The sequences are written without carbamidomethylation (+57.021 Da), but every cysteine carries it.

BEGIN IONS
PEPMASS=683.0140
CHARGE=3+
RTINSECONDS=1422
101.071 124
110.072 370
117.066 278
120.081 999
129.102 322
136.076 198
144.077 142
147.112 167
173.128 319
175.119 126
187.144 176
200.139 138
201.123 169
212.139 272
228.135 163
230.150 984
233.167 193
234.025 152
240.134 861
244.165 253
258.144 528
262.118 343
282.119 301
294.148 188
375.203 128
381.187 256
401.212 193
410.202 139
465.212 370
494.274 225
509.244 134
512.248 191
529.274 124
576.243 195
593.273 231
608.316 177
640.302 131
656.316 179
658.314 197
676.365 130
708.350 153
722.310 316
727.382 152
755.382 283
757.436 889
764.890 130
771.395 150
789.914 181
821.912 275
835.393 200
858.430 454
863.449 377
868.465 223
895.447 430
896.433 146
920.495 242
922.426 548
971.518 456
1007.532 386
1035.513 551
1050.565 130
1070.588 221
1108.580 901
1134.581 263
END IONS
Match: GSIFNLGSHVLSLEQGNM(+15.99)K
Reliability: very high
Alternatives: n/a
Modifications: oxidation on M18
Monoisotopic mass: 2046.0204 Da
Residues the ladder does not order: G1-I3, G7-H9, G16-N17
Fragment annotation:
mz,ion
101.071,imm Q
110.072,imm H
117.066,a2
120.081,imm F
129.102,y1-H2O
147.112,y1
173.128,int(SI-CO)
200.139,int(NL-CO)
201.123,int(SI)
228.135,int(NL)
230.150,a3
240.134,b3-H2O
258.144,b3
262.118,int(FN)
282.119,int(GSH)
294.148,y2
375.203,int(IFN)
381.187,int(GSHV)
401.212,y4-CH4SO
465.212,y4
529.274,y5-CH4SO
576.243,y5-NH3
593.273,y5
658.314,y6-CH4SO
708.350,y13^2
722.310,y6
764.890,y14^2
771.395,y7-CH4SO
789.914,y15-CH4SO^2
821.912,y15^2
835.393,y7
858.430,y8-CH4SO
863.449,y16-CH4SO^2
895.447,y16^2
896.433,b9-NH3
922.426,y8
971.518,y9-CH4SO
1035.513,y9
1070.588,y10-CH4SO
1108.580,b11-NH3
1134.581,y10

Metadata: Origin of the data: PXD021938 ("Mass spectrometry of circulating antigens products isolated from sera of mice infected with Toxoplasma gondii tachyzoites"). The sample: organism: Mus musculus infected with Toxoplasma gondii; material: serum; treatment: infection with T. gondii RH tachyzoites; time: 60 h post-infection; extract: immunoprecipitation with anti-ESA mouse serum, SDS-PAGE. Proteins were proteolysed with trypsin. Instrument used: Q Exactive HF.